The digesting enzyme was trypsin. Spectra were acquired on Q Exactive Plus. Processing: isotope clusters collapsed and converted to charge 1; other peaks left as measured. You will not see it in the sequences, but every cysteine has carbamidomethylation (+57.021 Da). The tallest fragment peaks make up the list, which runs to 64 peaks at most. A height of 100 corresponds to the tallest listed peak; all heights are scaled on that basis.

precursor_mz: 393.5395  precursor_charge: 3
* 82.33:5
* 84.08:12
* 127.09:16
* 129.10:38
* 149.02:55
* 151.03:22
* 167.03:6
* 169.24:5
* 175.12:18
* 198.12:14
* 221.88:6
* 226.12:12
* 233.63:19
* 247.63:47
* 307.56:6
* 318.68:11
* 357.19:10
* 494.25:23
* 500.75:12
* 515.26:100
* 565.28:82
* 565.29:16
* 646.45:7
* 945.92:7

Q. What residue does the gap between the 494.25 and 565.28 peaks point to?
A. A difference of 71.03 is observed; it matches alanine (A), residue mass 71.04.

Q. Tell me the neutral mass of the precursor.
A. 1177.597 Da, which is the difference m/z − 1.00728 multiplied by 3.

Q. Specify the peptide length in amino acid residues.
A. It has 10 residues.

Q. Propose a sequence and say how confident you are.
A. RAEHAVPQDR
Certainty: confident

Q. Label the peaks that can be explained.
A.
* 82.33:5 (?)
* 84.08:12 (?)
* 127.09:16 (?)
* 129.10:38 (?)
* 149.02:55 (?)
* 151.03:22 (?)
* 167.03:6 (?)
* 169.24:5 (?)
* 175.12:18 (y1)
* 198.12:14 (int(PQ-CO))
* 221.88:6 (?)
* 226.12:12 (int(PQ))
* 233.63:19 (?)
* 247.63:47 (b4++)
* 307.56:6 (?)
* 318.68:11 (?)
* 357.19:10 (b3)
* 494.25:23 (b4)
* 500.75:12 (?)
* 515.26:100 (y4)
* 565.28:82 (b5)
* 565.29:16 (?)
* 646.45:7 (?)
* 945.92:7 (?)

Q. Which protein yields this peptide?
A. Siroheme synthase (cysG, Q9I0M7), residues 273 to 282.